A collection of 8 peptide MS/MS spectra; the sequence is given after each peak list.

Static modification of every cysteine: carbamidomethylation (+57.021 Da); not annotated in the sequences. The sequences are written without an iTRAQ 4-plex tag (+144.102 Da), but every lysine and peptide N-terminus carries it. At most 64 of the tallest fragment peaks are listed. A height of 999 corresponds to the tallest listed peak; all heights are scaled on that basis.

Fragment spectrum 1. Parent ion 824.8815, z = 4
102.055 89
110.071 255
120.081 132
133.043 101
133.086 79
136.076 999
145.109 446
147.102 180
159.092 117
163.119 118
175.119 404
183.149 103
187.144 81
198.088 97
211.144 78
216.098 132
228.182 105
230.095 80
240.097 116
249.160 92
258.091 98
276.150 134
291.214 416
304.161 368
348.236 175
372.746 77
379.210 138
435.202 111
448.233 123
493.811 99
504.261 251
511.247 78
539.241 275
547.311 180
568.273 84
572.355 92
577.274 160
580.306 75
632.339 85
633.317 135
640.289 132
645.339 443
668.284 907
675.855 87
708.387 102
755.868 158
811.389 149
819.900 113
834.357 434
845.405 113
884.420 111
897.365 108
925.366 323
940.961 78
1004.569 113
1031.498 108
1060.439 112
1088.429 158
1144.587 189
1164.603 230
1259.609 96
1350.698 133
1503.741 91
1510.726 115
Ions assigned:
y1 +R 175.119
y2 +E 304.161
y3 +M 435.202
y5 +PI 645.339
y7 +SK 1004.569
y8 +C 1164.603
y9 2+ +V 632.339
y10 +S 1350.698
y10 2+ 675.855
y11 +C 1510.726
y11 2+ 755.868
y12 2+ +Q 819.900
y13 2+ +E 884.420
y14 2+ +L 940.961
b2 +AY 379.210
b3 +C 539.241
b4 +E 668.284
b6 +PC 925.366
b7 +Y 1088.429
y12-NH3 2+ 811.389
a3 511.247
a4 640.289
a7 1060.439
PI-CO internal 183.149
NT-H2O internal 198.088
PI internal 211.144
NT internal 216.098
PC-CO internal 230.095
PC internal 258.091
immonium E 102.055
immonium C(cam) 133.043
immonium Y 136.076
intact tag 145.109
Candidate: AYCEPCYINTLEQCSVCSKPIMER
ID confidence: 99%
Alternatives: nothing close
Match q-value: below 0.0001

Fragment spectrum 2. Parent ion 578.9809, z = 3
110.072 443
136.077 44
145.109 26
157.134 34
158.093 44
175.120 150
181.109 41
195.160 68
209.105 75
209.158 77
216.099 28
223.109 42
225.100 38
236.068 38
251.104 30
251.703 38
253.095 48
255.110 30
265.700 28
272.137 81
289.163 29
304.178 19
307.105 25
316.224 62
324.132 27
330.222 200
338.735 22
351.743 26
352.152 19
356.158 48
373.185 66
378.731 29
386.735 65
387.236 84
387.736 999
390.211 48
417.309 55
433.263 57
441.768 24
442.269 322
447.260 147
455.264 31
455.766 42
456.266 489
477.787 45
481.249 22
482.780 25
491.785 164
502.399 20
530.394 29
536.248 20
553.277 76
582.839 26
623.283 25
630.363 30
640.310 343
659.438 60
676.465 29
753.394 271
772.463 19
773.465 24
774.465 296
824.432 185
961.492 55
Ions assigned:
y1 +R 175.120
y2 +N 289.163
y3 +T 390.211
y4 +Y 553.277
y5 +S 640.310
y6 +I 753.394
y7 +A 824.432
y8 +H 961.492
y8 2+ 481.249
b1 +K 417.309
b1 2+ 209.158
b2 +I 530.394
b2 2+ 265.700
b3 +E 659.438
b3 2+ 330.222
b4 +D 774.465
b4 2+ 387.736
b5 2+ +H 456.266
b6 2+ +A 491.785
y1-NH3 158.093
y2-NH3 272.137
y3-NH3 373.185
y4-NH3 536.248
y5-NH3 623.283
b4-H2O 2+ 378.731
b5-H2O 2+ 447.260
b6-H2O 2+ 482.780
b8-H2O 2+ 582.839
a2 502.399
HA-CO internal 181.109
HA internal 209.105
TN internal 216.099
SY-CO internal 223.109
DH-CO internal 225.100
SY internal 251.104
DH internal 253.095
DHA internal 324.132
SYT internal 352.152
immonium H 110.072
immonium Y 136.077
intact tag 145.109
Candidate: KIEDHAISYTNR
ID confidence: 99%
Alternatives: nothing close
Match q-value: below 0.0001

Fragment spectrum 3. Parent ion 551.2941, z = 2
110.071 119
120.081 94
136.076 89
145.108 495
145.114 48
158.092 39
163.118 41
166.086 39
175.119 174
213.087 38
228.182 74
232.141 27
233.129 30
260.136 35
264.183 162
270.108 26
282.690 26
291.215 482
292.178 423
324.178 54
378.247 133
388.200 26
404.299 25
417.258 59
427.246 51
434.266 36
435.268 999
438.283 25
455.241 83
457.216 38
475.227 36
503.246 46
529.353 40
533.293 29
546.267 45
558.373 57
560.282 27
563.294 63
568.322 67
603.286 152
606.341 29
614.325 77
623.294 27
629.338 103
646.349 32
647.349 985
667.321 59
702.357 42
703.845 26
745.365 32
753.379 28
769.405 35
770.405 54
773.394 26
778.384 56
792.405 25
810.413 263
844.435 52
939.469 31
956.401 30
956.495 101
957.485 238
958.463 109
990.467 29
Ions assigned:
y1 +K 291.215
y2 +S 378.247
y3 +G 435.268
y5 +PD 647.349
y5 2+ 324.178
y6 +Y 810.413
b1 +F 292.178
b2 +Y 455.241
b4 +PD 667.321
y3-H2O 417.258
y5-H2O 629.338
y6-H2O 792.405
a1 264.183
a2 427.246
PD internal 213.087
PDG internal 270.108
immonium F 120.081
immonium Y 136.076
intact tag 145.108
Candidate: FYPDGSK
ID confidence: 95%
Alternatives: nothing close
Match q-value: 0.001

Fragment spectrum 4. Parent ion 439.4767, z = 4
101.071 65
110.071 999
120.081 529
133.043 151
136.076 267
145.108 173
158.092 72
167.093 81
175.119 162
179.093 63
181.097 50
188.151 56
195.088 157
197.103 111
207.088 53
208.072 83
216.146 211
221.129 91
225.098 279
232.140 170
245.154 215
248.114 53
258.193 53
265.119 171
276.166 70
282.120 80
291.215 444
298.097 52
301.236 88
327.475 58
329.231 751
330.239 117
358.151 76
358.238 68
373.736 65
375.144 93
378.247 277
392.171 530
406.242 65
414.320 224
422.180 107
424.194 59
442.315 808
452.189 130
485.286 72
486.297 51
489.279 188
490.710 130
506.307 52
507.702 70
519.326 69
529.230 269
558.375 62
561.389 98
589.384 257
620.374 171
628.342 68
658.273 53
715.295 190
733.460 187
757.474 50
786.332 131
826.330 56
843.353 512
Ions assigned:
y1 +R 175.119
y2 +G 232.140
y3 +C 392.171
y4 +H 529.230
y4 2+ 265.119
y5 +E 658.273
y6 +G 715.295
y6 2+ 358.151
y7 +A 786.332
y8 +G 843.353
y8 2+ 422.180
y9 2+ +H 490.710
y9 3+ 327.475
b1 +A 216.146
b2 +L 329.231
b3 +I 442.315
b4 +F 589.384
b8 2+ 485.286
y1-NH3 158.092
y3-NH3 375.144
y8-NH3 826.330
b6-H2O 757.474
a1 188.151
a2 301.236
a3 414.320
a4 561.389
HG-CO internal 167.093
HG internal 195.088
SH-CO internal 197.103
SH-H2O internal 207.088
SH internal 225.098
SHG internal 282.120
HC internal 298.097
immonium H 110.071
immonium F 120.081
immonium C(cam) 133.043
intact tag 145.108
Candidate: ALIFVSHGAGEHCGR
ID confidence: 99%
Alternatives: nothing close
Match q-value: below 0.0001

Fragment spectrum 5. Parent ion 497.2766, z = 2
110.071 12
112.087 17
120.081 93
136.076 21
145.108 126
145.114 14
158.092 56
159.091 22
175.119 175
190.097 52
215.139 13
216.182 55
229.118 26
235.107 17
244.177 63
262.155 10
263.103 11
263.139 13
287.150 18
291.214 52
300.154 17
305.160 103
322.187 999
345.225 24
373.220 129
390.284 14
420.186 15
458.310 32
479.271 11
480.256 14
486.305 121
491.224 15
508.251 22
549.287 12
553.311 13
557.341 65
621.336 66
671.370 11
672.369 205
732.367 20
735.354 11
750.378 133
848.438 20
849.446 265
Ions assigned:
y1 +R 175.119
y2 +F 322.187
y4 +AD 508.251
y5 +L 621.336
y6 +E 750.378
b1 +V 244.177
b2 +E 373.220
b3 +L 486.305
b4 +A 557.341
b5 +D 672.369
y1-NH3 158.092
y2-NH3 305.160
y3-NH3 420.186
y4-NH3 491.224
y6-H2O 732.367
a1 216.182
a2 345.225
a3 458.310
DF-CO internal 235.107
DF internal 263.103
LAD internal 300.154
immonium R-NH3 112.087
immonium F 120.081
intact tag 145.108
Candidate: VELADFR
ID confidence: 99%
Alternatives: nothing close
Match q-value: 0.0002

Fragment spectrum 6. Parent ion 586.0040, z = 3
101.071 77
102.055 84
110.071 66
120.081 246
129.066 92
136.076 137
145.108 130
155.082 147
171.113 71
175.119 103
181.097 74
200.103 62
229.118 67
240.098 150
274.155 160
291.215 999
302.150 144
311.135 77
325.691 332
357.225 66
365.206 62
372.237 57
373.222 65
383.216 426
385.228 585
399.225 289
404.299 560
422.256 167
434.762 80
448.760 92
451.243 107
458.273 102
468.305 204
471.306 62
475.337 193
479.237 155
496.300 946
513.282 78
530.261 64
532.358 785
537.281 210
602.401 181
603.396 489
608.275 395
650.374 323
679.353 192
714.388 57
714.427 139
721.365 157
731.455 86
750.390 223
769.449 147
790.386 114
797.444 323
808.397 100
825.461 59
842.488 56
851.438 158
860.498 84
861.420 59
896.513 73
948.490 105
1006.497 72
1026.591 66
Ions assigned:
y1 +K 291.215
y2 +L 404.299
y3 +A 475.337
y4 +G 532.358
y5 +A 603.396
y6 +Q 731.455
y7 +E 860.498
b2 +TH 383.216
b3 +L 496.300
b5 +PG 650.374
b5 2+ 325.691
b6 +F 797.444
b6 2+ 399.225
b7 +V 896.513
b7 2+ 448.760
b8 2+ +E 513.282
y6-NH3 714.427
y7-H2O 842.488
b2-H2O 365.206
a3 468.305
a6 769.449
AG internal 129.066
PG internal 155.082
QA internal 200.103
VE internal 229.118
PGF internal 302.150
PGFVE internal 530.261
immonium Q 101.071
immonium E 102.055
immonium H 110.071
immonium F 120.081
intact tag 145.108
Candidate: THLPGFVEQAGALK
ID confidence: 99%
Alternatives: nothing close
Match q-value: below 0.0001

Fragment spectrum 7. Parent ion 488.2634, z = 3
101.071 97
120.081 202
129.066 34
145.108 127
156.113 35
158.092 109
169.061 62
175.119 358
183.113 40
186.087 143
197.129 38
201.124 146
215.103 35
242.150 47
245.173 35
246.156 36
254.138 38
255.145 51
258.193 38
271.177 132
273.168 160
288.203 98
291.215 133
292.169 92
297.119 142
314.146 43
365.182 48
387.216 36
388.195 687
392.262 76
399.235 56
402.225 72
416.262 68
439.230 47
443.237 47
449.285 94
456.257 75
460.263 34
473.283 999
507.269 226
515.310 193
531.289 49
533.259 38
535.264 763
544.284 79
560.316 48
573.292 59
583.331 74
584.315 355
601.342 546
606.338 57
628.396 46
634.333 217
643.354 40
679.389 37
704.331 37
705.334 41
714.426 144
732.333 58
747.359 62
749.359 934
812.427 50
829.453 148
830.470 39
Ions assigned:
y1 +R 175.119
y2 +L 288.203
y3 +Q 416.262
y4 +G 473.283
y5 +Q 601.342
y6 +L 714.426
y7 +D 829.453
b1 +Q 273.168
b2 +D 388.195
b3 +F 535.264
b4 +V 634.333
b5 +D 749.359
y1-NH3 158.092
y2-NH3 271.177
y3-NH3 399.235
y4-NH3 456.257
y5-NH3 584.315
y7-NH3 812.427
b5-NH3 732.333
a1 245.173
a3 507.269
a4 606.338
QG internal 186.087
VD internal 215.103
LQ internal 242.150
QGQ internal 314.146
immonium Q 101.071
immonium F 120.081
intact tag 145.108
Candidate: QDFVDLQGQLR
ID confidence: 99%
Alternatives: nothing close
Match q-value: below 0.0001

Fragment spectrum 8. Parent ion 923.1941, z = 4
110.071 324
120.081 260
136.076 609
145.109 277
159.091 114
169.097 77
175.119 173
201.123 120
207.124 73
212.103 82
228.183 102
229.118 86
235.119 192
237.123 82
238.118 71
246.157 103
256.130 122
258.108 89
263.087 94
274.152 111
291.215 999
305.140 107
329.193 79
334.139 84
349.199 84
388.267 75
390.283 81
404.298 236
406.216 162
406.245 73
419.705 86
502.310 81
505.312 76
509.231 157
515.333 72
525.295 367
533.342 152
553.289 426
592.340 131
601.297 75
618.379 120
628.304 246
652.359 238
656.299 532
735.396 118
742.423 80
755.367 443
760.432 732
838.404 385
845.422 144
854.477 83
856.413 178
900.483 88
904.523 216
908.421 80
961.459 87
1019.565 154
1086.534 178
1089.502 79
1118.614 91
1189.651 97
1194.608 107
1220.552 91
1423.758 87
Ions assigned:
y1 +K 291.215
y2 +L 404.298
y3 +E 533.342
y7 904.523
y9 +VD 1118.614
y10 +A 1189.651
y12 +PH 1423.758
b1 +C 305.140
b3 +FG 509.231
b4 +F 656.299
b5 +V 755.367
b6 +T 856.413
b9 +YSN 1220.552
y3-H2O 515.333
b6-H2O 838.404
a4 628.304
VT internal 201.123
PH-CO internal 207.124
VE internal 229.118
PH internal 235.119
ASP-H2O internal 238.118
ASP internal 256.130
ADA internal 258.108
immonium H 110.071
immonium F 120.081
immonium Y 136.076
intact tag 145.109
Candidate: CFGFVTYSNVEEADAAMAASPHAVDGNTVELK isolated at M+1
ID confidence: 90%
Alternatives: nothing close

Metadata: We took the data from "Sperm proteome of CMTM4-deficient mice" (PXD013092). Derived from Mus musculus. Digestion protease: trypsin. Acquisition was done on Q Exactive.